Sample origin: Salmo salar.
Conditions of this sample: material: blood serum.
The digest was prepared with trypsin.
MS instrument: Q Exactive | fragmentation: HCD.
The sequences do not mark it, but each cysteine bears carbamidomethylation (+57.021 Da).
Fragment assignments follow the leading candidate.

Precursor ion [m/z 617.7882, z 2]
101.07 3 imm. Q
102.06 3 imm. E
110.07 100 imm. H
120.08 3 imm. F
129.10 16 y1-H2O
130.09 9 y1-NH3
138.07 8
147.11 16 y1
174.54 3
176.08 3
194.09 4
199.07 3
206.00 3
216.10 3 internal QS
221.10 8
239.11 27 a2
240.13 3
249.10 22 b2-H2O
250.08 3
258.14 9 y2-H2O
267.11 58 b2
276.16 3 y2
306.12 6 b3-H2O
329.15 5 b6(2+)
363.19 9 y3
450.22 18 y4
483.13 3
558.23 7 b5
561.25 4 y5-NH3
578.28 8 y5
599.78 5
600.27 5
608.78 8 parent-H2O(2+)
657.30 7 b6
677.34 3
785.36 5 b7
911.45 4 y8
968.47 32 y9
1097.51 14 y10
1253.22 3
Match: HEGSFVQSSEK - 0.99
Modified residues: none
Theoretical neutral mass: 1233.5626 Da
Precursor error: -0.6 ppm
Cleavages seen: 9 of 10
From protein: Complement component C6 (CO6, C0H9G0)
Organism: Salmo salar
Order not fixed by the main ion series: S4-F5